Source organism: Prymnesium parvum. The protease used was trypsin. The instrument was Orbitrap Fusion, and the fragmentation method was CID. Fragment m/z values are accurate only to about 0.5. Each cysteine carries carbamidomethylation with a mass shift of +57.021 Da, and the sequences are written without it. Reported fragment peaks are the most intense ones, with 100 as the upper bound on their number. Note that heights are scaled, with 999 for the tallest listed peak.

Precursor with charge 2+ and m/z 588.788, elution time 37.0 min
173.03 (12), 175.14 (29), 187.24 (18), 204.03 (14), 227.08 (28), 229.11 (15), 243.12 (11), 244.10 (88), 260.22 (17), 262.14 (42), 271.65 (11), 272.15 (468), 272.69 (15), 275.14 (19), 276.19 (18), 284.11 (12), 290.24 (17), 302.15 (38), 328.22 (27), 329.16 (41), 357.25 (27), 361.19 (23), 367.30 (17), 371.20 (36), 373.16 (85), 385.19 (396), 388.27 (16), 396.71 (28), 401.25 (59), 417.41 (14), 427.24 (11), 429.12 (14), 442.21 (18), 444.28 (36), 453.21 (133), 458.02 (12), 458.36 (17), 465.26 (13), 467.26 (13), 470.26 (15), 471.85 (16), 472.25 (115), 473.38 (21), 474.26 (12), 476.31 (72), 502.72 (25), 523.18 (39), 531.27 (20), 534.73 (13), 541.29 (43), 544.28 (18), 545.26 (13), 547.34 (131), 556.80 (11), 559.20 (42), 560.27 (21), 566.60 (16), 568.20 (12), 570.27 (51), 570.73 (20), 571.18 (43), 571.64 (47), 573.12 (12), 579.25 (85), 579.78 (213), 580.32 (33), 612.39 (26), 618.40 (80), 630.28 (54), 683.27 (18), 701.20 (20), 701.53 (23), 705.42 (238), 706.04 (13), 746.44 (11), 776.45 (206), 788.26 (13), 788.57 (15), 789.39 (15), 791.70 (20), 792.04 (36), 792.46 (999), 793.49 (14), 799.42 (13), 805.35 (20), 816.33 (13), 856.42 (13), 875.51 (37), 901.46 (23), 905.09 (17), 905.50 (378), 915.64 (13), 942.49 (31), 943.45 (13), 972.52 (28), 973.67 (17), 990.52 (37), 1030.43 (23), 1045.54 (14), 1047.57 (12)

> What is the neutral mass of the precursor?
1175.561 Da, found by subtracting 1.00728 from the m/z and multiplying the difference by 2.

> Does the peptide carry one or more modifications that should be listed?
No, none to report.

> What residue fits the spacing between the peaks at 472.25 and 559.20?
Peak-to-peak difference 86.95; matches serine (S), residue mass 87.03.

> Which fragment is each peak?
175.14 y1
262.14 y2
361.19 y3
476.31 y4
547.34 y5
618.40 y6
705.42 y7
776.45 y8
875.51 y9
990.52 y10
302.15 b3
401.25 b4
472.25 b5
559.20 b6
630.28 b7
701.53 b8
244.10 y2-18
972.52 y10-18
541.29 b6-18
612.39 b7-18
373.16 a4
444.28 a5
579.78 precursor-18^2+
473.38 b5 iso1
973.67 y10-18 iso1

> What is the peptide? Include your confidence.
VSDVASAADVSR (0.90)